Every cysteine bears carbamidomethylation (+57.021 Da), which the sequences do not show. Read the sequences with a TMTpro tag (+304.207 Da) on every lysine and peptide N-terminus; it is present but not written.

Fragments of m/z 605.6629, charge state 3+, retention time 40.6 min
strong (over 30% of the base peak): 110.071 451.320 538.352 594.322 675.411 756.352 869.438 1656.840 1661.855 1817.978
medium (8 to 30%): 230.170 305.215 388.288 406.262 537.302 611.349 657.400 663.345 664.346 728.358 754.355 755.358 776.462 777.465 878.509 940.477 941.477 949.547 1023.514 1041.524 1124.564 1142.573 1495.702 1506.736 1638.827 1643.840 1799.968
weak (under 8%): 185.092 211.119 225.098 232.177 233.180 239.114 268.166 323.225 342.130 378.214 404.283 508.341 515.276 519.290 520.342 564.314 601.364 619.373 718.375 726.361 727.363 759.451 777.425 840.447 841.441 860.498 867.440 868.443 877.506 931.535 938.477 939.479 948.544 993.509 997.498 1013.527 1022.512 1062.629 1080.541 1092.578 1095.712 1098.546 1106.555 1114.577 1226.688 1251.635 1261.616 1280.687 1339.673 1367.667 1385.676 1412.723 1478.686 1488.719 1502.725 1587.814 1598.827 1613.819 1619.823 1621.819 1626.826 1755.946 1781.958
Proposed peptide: TMGCLATTHSK (very strong, 99%)
Modified residues: only the fixed ones
Formula: C64[13C]14H133N17[15N]4O23S2
Mass error: -0.4 ppm
Share of listed intensity explained: 37%
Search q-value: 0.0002
Observed mass: 1813.967 Da
Order taken from the database: none
Peak labels: imm(H) at 110.071; whole tag at 305.215; b1 at 406.262; y1 at 451.320; b2-H2O at 519.290; y2-H2O at 520.342; b2 at 537.302; y2 at 538.352; b3 at 594.322; y3-H2O at 657.400; y3 at 675.411; a4 at 726.361; b4 at 754.355; y4 at 776.462; b5 at 867.440; y5 at 877.506; b6 at 938.477; y6 at 948.544

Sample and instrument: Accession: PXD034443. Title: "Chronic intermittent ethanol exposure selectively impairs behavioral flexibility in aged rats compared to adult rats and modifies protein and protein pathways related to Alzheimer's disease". The sample comes from Rattus norvegicus. Conditions of this sample: material: hippocampus; time: young adult (8 weeks old at start); tmt mix: ethanol gavage and water gavage rats; fraction: 11. Proteolytic enzyme: trypsin. Mass spectrometer used: Q Exactive HF.